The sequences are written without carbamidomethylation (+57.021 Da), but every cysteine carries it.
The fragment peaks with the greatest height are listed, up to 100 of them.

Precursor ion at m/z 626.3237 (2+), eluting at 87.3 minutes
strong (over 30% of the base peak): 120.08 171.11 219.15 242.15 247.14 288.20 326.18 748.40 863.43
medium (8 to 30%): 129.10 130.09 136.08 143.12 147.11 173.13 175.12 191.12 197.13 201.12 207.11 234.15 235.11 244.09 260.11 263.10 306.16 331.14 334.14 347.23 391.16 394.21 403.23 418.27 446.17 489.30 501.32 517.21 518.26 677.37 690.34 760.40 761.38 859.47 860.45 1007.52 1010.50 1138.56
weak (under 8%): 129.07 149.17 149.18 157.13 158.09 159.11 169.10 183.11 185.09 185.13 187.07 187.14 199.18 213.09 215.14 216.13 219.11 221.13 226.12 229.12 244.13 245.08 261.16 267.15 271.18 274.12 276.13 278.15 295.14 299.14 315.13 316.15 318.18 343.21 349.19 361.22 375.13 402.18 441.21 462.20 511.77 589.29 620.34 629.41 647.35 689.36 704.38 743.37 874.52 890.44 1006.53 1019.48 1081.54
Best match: IGAFDAGMAALSK
Conf.: 99%
Modifications: none
Chemical formula: C55H90N14O17S
Explained intensity: 43%
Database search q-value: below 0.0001
Protein match: C4-dicarboxylate anaerobic carrier (HMPREF0397_1069, D5RCY4)
Organism: Fusobacterium nucleatum
Observed mass: 1250.633 Da
Peak labels:
- imm F, 120.08
- y1-H2O, 129.10
- y1-NH3, 130.09
- a2, 143.12
- y1, 147.11
- b2, 171.11
- y2-H2O, 216.13
- y2, 234.15
- b3, 242.15
- internal DAG, 244.09
- internal AGM, 260.11
- internal MAA, 274.12
- internal GAF, 276.13
- internal AGMA, 331.14
- internal AFD, 334.14
- y3, 347.23
- internal DAGM, 375.13
- internal GAFD, 391.16
- y4, 418.27
- y5, 489.30
- y6, 620.34
- y7, 677.37
- y8, 748.40
- y9, 863.43
- y10, 1010.50
- y11, 1081.54
- y12, 1138.56
Likely also present: VFFVATANDLR, charge 2, m/z 626.84; its peaks: y1 175.12, b2 247.14, y2 288.20, b3 394.21, y3 403.23, y6 689.36, y7 760.40, y8 859.47, y9 1006.53

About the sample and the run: Species of origin: Fusobacterium nucleatum subsp. nucleatum ATCC 23726. Recorded for this sample: strain: ATCC 23726; material: cells; genome: NZ_CP028109.1. Digest: trypsin. MS instrument: Orbitrap Fusion | fragmentation: HCD.